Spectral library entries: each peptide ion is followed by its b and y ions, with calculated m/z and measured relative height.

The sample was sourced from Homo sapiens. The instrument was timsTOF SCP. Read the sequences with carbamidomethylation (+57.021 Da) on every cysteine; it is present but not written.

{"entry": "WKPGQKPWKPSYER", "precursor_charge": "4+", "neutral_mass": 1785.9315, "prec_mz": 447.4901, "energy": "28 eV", "mass_to_charge": [299.161, 315.182, 326.158, 390.206, 412.234, 467.225, 531.772, 554.257, 597.314, 617.348, 651.310, 725.409, 779.405, 965.484, 1062.537], "RelativeIntensity": [53, 58, 72, 95, 95, 33, 100, 24, 50, 20, 96, 59, 84, 62, 39], "assignment": ["b5 2+", "b2", "y5 2+", "y6 2+", "b3", "y3", "y8 2+", "y4", "b5", "b10 2+", "y5", "b6", "y6", "y7", "y8"]}

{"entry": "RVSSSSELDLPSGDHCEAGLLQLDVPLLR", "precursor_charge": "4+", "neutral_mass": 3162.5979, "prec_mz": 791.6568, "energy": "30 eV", "mass_to_charge": [343.209, 367.177, 401.287, 477.293, 481.233, 498.340, 537.775, 597.408, 618.887, 712.435, 733.348, 784.371, 825.519, 953.578, 961.458, 964.426, 992.937, 1045.539, 1049.479, 1066.662, 1074.543, 1106.021, 1170.050, 1284.106], "RelativeIntensity": [32, 70, 57, 82, 100, 89, 46, 62, 81, 68, 8, 53, 80, 30, 9, 43, 19, 33, 49, 20, 25, 59, 81, 35], "assignment": ["b3", "b7 2+", "y3", "y8 2+", "b9 2+", "y4", "b10 2+", "y5", "y11 2+", "y6", "b7", "b15 2+", "y7", "y8", "b9", "b18 2+", "b19 2+", "y19 2+", "b20 2+", "y9", "b10", "b21 2+", "b22 2+", "b24 2+"]}

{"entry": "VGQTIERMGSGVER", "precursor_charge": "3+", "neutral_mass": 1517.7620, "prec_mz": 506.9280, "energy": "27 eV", "mass_to_charge": [285.156, 304.162, 446.227, 460.251, 510.748, 547.283, 558.777, 567.290, 604.305, 617.814, 672.832, 681.843, 710.354, 735.345, 1116.547], "RelativeIntensity": [69, 26, 78, 46, 67, 47, 70, 62, 48, 100, 67, 85, 75, 25, 41], "assignment": ["b3", "y2", "y8 2+", "y4", "y9 2+", "y5", "b11 2+", "y10 2+", "y6", "y11 2+", "b13 2+", "y12 2+", "y13 2+", "y7", "b11"]}

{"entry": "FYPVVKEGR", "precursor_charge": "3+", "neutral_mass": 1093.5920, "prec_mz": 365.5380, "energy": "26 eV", "mass_to_charge": [232.140, 361.183, 489.278, 588.346, 687.415], "RelativeIntensity": [100, 59, 19, 36, 22], "assignment": ["y2", "y3", "y4", "y5", "y6"]}

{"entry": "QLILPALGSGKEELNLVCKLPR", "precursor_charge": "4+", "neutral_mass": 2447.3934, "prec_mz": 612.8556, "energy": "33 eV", "mass_to_charge": [385.256, 500.292, 621.355, 673.381, 749.924, 821.951, 850.462, 885.534, 907.004, 999.577, 1370.746], "RelativeIntensity": [45, 46, 40, 100, 41, 37, 37, 30, 56, 38, 19], "assignment": ["y3", "y8 2+", "y10 2+", "y5", "y12 2+", "y14 2+", "y15 2+", "y7", "y16 2+", "y8", "y11"]}

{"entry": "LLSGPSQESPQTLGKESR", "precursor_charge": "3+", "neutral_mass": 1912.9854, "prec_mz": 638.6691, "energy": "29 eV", "mass_to_charge": [227.175, 262.151, 314.207, 345.201, 391.194, 508.280, 519.289, 551.796, 576.310, 616.318, 680.347, 689.394, 772.389, 790.442, 800.900, 844.416, 1015.553, 1102.585, 1231.628], "RelativeIntensity": [100, 54, 42, 41, 59, 34, 13, 68, 46, 13, 28, 48, 33, 45, 60, 60, 17, 22, 38], "assignment": ["b2", "y2", "b3", "y6 2+", "y3", "y9 2+", "y4", "y10 2+", "y5", "y11 2+", "y12 2+", "y6", "y14 2+", "y7", "y15 2+", "y16 2+", "y9", "y10", "y11"]}

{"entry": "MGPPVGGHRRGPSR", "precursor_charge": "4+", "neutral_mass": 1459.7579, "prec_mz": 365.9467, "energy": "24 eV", "mass_to_charge": [359.204, 416.225, 461.758, 490.268, 539.802, 572.326, 588.329, 1045.547], "RelativeIntensity": [79, 88, 77, 25, 48, 46, 100, 38], "assignment": ["y3", "y4", "y8 2+", "y9 2+", "y10 2+", "y5", "y11 2+", "b10"]}

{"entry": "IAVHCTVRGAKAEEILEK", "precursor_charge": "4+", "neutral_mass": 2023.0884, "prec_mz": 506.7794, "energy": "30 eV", "mass_to_charge": [276.155, 389.239, 421.256, 502.324, 515.793, 597.332, 631.366, 722.412, 760.409, 761.893, 802.427, 831.446, 870.957, 937.504], "RelativeIntensity": [96, 100, 65, 72, 77, 91, 12, 63, 55, 62, 67, 72, 50, 47], "assignment": ["y2", "y3", "b4", "y4", "y9 2+", "b11 2+", "y5", "y13 2+", "y6", "b14 2+", "y14 2+", "y7", "y15 2+", "b8"]}

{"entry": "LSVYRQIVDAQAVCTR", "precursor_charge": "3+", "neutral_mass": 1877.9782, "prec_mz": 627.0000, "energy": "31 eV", "mass_to_charge": [276.167, 374.211, 430.753, 436.197, 480.287, 535.266, 537.801, 606.303, 619.356, 637.349, 708.872, 734.361, 747.415, 790.404, 805.398, 839.938, 860.499, 883.454, 920.425, 959.567, 1019.494, 1074.594, 1145.631], "RelativeIntensity": [30, 25, 30, 44, 19, 100, 32, 47, 26, 14, 21, 28, 13, 31, 15, 4, 24, 35, 11, 8, 10, 15, 10], "assignment": ["y2", "b6 2+", "b7 2+", "y3", "b8 2+", "y4", "b9 2+", "y5", "b5", "b11 2+", "y12 2+", "y6", "b6", "y13 2+", "y7", "y14 2+", "b7", "y15 2+", "y8", "b8", "y9", "b9", "b10"]}

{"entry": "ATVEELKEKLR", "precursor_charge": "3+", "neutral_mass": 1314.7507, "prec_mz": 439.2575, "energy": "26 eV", "mass_to_charge": [288.203, 337.221, 393.763, 416.298, 458.285, 522.806, 545.341, 572.340, 622.864, 643.330, 673.436, 786.520, 915.562, 1044.605], "RelativeIntensity": [28, 26, 26, 74, 47, 89, 83, 100, 65, 19, 72, 13, 9, 28], "assignment": ["y2", "y5 2+", "y6 2+", "y3", "y7 2+", "y8 2+", "y4", "y9 2+", "y10 2+", "b6", "y5", "y6", "y7", "y8"]}

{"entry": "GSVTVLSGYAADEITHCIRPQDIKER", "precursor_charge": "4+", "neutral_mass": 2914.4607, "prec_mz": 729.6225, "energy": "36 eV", "mass_to_charge": [244.129, 304.162, 345.177, 444.245, 521.294, 545.341, 557.329, 644.361, 657.851, 701.383, 726.380, 776.904, 788.426, 833.446, 885.479, 897.968, 935.483, 955.481, 991.000, 1026.518, 1336.677], "RelativeIntensity": [39, 32, 51, 18, 42, 55, 39, 78, 22, 34, 42, 100, 24, 41, 24, 33, 12, 31, 36, 16, 14], "assignment": ["b3", "y2", "b4", "b5", "y8 2+", "y4", "b6", "b7", "y10 2+", "b8", "y11 2+", "y12 2+", "y6", "y13 2+", "y7", "y14 2+", "b10", "y15 2+", "y16 2+", "y17 2+", "y23 2+"]}

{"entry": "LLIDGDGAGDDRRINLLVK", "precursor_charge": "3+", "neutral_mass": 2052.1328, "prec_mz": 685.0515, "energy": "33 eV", "mass_to_charge": [227.175, 246.181, 506.343, 563.856, 685.399, 699.476, 713.910, 771.423, 791.403, 799.934, 857.448, 904.487, 913.990, 970.532, 1011.679], "RelativeIntensity": [40, 23, 50, 61, 60, 14, 35, 20, 44, 47, 100, 13, 33, 33, 6], "assignment": ["b2", "y2", "y8 2+", "y9 2+", "y12 2+", "y6", "y13 2+", "y14 2+", "b15 2+", "y15 2+", "y16 2+", "b17 2+", "y17 2+", "y18 2+", "y8"]}

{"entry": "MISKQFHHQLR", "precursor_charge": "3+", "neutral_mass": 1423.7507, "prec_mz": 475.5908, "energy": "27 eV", "mass_to_charge": [245.132, 277.164, 288.203, 345.693, 416.262, 419.228, 460.259, 483.257, 547.304, 553.320, 588.317, 590.820, 625.827, 647.362, 690.379, 837.448, 965.506], "RelativeIntensity": [72, 50, 10, 27, 26, 39, 36, 29, 22, 82, 18, 100, 22, 37, 37, 30, 10], "assignment": ["b2", "y4 2+", "y2", "y5 2+", "y3", "y6 2+", "b4", "y7 2+", "y8 2+", "y4", "b5", "y9 2+", "b10 2+", "y10 2+", "y5", "y6", "y7"]}

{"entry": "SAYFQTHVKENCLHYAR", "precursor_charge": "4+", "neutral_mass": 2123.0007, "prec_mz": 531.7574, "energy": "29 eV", "mass_to_charge": [246.156, 322.140, 409.219, 418.190, 531.743, 546.278, 595.790, 596.293, 645.325, 653.315, 659.362, 713.854, 733.330, 764.378, 819.393, 933.436, 934.442, 983.473, 1062.479, 1190.573, 1191.579], "RelativeIntensity": [42, 33, 34, 75, 52, 53, 100, 69, 18, 38, 43, 96, 41, 83, 61, 59, 21, 8, 20, 19, 43], "assignment": ["y2", "b3", "y3", "b7 2+", "y8 2+", "y4", "y9 2+", "b10 2+", "y10 2+", "b11 2+", "y5", "y11 2+", "b12 2+", "y12 2+", "y6", "y7", "b8", "y15 2+", "y8", "y9", "b10"]}